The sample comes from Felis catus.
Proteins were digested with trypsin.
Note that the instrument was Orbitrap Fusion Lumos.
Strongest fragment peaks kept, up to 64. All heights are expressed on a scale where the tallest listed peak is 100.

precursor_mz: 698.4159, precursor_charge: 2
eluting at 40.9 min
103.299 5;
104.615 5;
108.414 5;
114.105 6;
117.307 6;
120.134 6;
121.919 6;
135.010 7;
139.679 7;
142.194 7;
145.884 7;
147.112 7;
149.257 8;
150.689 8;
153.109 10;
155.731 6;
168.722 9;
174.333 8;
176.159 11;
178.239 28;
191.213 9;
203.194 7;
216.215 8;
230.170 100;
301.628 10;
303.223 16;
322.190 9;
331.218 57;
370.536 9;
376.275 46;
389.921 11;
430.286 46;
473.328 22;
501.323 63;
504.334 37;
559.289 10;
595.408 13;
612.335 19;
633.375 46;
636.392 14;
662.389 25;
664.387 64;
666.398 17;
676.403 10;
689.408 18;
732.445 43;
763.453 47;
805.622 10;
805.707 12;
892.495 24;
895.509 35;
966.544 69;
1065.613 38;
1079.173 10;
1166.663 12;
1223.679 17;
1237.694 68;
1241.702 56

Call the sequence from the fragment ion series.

Precursor m/z = 698.4159, charge = 2+, neutral mass = 1394.817 Da.

The y series is read from the C-terminus and starts from water plus a proton (19.018):
y1 376.275: +357.257 = K(+229.16)
y2 504.334: +128.059 = Q
y3 633.375: +129.041 = E
y4 732.445: +99.070 = V
y5 895.509: +163.064 = Y
y6 966.544: +71.035 = A
y7 1065.613: +99.069 = V
Remaining mass between the last y ion and MH+: 330.21 = T with the terminal +229.16

Take a proton (1.007) as the start and read the b series from the N-terminus:
b1 331.218: +330.211 = T with the terminal +229.16
b2 430.286: +99.068 = V
b3 501.323: +71.037 = A
b4 664.387: +163.064 = Y
b5 763.453: +99.066 = V
b6 892.495: +129.042 = E
From the last b ion to the whole peptide (MH+ - H2O): 485.32 = possibly K(+229.16) + Q (order not shown)

Match: [+229.1629]-TVAYVEQK[+229.1629], calculated mass 1394.818 Da.

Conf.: confident, 99%
Annotated peaks:
230.17: tag ion
966.54: y6
664.39: b4
501.32: b3
331.22: b1
763.45: b5
376.28: y1
633.38: y3
430.29: b2
732.45: y4
1065.61: y7
504.33: y2
895.51: y5
892.50: b6
473.33: a3
689.41: p-H2O 2+
303.22: a1
636.39: a4